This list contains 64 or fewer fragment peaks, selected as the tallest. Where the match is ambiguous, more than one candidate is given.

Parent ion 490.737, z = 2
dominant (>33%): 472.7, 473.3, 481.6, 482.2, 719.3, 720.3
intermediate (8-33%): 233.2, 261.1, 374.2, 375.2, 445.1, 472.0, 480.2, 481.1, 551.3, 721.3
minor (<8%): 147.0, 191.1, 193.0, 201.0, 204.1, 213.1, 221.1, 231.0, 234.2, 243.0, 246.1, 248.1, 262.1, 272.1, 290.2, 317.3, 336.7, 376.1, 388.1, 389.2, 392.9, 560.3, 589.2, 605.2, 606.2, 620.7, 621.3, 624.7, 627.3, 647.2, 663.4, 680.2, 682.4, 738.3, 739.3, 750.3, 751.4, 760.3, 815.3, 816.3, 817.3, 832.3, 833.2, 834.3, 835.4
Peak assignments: 147.0 y1, 376.1 y3, 719.3 y6, 375.2 b3, 605.2 b5, 589.2 y5-NH3, 815.3 y7-H2O, 481.6 prec-H2O++, 720.3 y6 M+1
Assignment: FNLTENDK
Match probability: 0.85
Other contenders: FLNTENDK, probability 0.10
The peaks leave doubt about the order of one residue pair.
Molecular formula: C42H65N11O16
Calculated monoisotopic mass: 979.4611 Da
Share of listed intensity explained: 36%
Bond coverage: 4 of 7
Measured neutral mass: 979.459 Da

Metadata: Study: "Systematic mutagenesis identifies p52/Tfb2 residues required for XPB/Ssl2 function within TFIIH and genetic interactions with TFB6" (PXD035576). In terms of species, the sample is from Saccharomyces cerevisiae. Conditions of this sample: material: Rad3-protein A immunoprecipitate (TFIIH) from whole-cell extract; medium: CSM minus leucine; extract: IgG pull-down, TEV elution, trypsin digest. Protease used: trypsin. Instrument: Orbitrap Eclipse. Fragments were measured at unit resolution, so match them within 0.5 m/z.